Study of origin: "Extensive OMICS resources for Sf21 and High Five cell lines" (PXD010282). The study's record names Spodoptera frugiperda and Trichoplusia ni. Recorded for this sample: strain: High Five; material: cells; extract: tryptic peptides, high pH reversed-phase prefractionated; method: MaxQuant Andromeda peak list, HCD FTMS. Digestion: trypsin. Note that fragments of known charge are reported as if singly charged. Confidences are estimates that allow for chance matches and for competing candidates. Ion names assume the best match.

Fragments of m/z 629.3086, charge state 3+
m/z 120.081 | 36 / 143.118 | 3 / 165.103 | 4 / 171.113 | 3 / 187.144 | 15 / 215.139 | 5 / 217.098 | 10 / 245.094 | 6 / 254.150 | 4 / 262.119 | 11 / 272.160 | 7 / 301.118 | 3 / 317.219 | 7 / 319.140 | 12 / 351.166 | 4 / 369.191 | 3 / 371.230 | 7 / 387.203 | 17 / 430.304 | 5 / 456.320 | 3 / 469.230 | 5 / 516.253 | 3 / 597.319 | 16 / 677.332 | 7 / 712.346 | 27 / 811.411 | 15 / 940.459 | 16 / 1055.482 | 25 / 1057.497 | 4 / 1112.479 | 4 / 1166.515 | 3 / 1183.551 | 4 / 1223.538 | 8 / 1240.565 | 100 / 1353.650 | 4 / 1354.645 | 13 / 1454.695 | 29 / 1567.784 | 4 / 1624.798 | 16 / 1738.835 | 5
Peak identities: 597.32 (y4+), 712.35 (y5+), 811.41 (y6+), 940.46 (y7+), 1055.48 (y8+), 1183.55 (y9+), 1240.57 (y10+), 1353.65 (y11+), 677.33 (y11++), 1454.70 (y12+), 1567.78 (y13+), 1624.80 (y14+), 1738.84 (y15+), 262.12 (b2+), 319.14 (b3+), 1166.52 (y9-NH3+), 1223.54 (y10-NH3+), 245.09 (b2-NH3+), 516.25 (b5-NH3+), 1057.50 (b10-H2O+), 143.12 (int GL-CO), 171.11 (int GL), 187.14 (int LT-CO), 215.14 (int LT), 254.15 (int GLT-H2O), 272.16 (int GLT), 301.12 (int GQD), 120.08 (imm(F))
Peptide matches: {"FNGLTIGQDEVDYMRK": 0.99}
PTMs: none; Molecular formula: C82H128N22O27S; Calculated mass: 1884.9040 Da; Precursor mass error: -0.0 ppm; Backbone bonds with an ion: 12 of 15; Protein's organism: Trichoplusia ni; Precursor neutral mass: 1884.904 Da